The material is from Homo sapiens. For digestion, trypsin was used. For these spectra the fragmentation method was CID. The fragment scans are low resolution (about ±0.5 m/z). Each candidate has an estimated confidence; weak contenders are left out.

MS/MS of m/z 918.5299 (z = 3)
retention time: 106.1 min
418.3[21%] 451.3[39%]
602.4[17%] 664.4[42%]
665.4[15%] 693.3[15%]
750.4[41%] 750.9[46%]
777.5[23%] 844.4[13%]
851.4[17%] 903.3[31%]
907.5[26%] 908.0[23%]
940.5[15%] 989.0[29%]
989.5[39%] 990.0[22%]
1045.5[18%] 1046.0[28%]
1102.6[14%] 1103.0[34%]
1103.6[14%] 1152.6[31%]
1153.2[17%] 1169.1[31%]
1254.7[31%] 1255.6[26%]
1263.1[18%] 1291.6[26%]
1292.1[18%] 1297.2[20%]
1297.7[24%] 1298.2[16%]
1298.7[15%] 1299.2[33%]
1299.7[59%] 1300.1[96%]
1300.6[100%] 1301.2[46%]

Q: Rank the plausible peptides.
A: (+304.21)-LAILQVGNRDDSNLYINVK(+304.21) (0.99)

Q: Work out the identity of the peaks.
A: 418.3 -> b1, 451.3 -> y1, 602.4 -> b3, 664.4 -> y3, 665.4 -> y3 M+1, 693.3 -> b10(2+), 750.9 -> b11(2+), 777.5 -> y4, 851.4 -> b13(2+), 907.5 -> b14(2+), 940.5 -> y5, 989.5 -> b15(2+), 1046.0 -> b16(2+), 1103.0 -> b17(2+), 1152.6 -> b18(2+), 1169.1 -> y18(2+), 1254.7 -> y8, 1255.6 -> y8 M+1